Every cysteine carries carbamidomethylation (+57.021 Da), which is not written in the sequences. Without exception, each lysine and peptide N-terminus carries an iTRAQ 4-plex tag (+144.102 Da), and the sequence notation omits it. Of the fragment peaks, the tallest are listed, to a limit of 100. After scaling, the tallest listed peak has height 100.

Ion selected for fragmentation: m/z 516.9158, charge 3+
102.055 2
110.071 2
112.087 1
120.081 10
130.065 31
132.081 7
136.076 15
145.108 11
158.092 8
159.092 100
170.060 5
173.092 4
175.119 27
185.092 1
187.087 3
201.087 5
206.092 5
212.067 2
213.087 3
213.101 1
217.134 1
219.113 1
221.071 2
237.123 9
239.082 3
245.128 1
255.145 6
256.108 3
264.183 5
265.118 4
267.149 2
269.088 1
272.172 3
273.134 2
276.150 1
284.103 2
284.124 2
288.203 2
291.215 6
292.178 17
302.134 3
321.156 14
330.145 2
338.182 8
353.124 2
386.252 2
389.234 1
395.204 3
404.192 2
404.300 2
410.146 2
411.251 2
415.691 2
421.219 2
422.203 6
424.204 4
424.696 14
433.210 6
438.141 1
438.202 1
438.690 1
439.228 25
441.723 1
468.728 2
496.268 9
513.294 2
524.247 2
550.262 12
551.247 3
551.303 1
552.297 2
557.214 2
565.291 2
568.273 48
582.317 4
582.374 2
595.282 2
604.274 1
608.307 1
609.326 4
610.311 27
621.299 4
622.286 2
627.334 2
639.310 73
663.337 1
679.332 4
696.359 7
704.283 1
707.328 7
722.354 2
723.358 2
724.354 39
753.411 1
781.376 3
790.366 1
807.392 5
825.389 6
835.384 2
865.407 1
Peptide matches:
#1 FFGNNWAETYR: secure
PTMs: only the fixed ones
Theoretical neutral mass: 1547.7279 Da
Precursor error: -1.5 ppm
Intensity explained: 73%
Protein: Aflatoxin B1 aldehyde reductase member 2 (Akr7a2, Q8CG76)
Position in protein: 259-269
Protein's organism: Mus musculus
Precursor neutral mass: 1547.726 Da
What each peak is: imm(E) = 102.055; imm(R-NH3) = 112.087; imm(F) = 120.081; imm(Y) = 136.076; cleaved tag = 145.108; y1-NH3 = 158.092; imm(W) = 159.092; internal-AE-CO = 173.092; y1 = 175.119; internal-AE = 201.087; internal-TY-CO = 237.123; a1 = 264.183; internal-TY = 265.118; internal-AET-H2O = 284.124; b1 = 292.178; internal-AET = 302.134; y2-NH3 = 321.156; y2 = 338.182; y6-H2O²⁺ = 404.192; a2 = 411.251; y3-H2O = 421.219; y3-NH3 = 422.203; y3 = 439.228; b3 = 496.268; y4-H2O = 550.262; y4-NH3 = 551.247; y4 = 568.273; a4 = 582.317; b4 = 610.311; y5-H2O = 621.299; y5-NH3 = 622.286; y5 = 639.310; a5 = 696.359; b5-NH3 = 707.328; b5 = 724.354; y6 = 825.389

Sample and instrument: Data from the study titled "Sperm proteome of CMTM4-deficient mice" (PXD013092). Organism of origin: Mus musculus. Sample details: material: sperm; itraq mix: Cmtm4 knockout and wild type. Digestion: trypsin. Note that the instrument was Q Exactive.